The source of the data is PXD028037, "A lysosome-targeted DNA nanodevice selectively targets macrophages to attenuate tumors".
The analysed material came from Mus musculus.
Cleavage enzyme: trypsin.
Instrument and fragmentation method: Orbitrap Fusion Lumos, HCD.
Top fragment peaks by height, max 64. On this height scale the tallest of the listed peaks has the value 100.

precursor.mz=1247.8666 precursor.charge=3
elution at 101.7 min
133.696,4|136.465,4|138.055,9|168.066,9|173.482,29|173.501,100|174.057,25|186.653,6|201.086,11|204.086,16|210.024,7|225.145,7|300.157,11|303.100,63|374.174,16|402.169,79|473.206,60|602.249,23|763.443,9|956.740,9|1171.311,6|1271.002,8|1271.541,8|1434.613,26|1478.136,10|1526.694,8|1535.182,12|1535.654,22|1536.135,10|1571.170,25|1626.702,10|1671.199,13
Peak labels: 763.443 -> y6 | 1434.613 -> y24²⁺ | 1478.136 -> y25²⁺ | 174.057 -> b1 | 303.100 -> b2 | 402.169 -> b3 | 473.206 -> b4 | 602.249 -> b5 | 1626.702 -> y28-NH3²⁺ | 374.174 -> a3 | 201.086 -> internal AE | 300.157 -> internal EVA
Interpretation: (ac)-MEVAEANSPTEEEEEEEEEGEETISEPRPHTR 90%
Mods: acetylation on the N-terminus
Elemental formula: C151H233N41O68S
Calculated monoisotopic mass: 3740.5755 Da
Precursor mass error: +0.7 ppm
Matched intensity: 52%
Cleavages seen: 8 of 31
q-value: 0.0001
Protein's organism: Mus musculus
Order taken from the database: A6-N7, P9-E26, P27-R32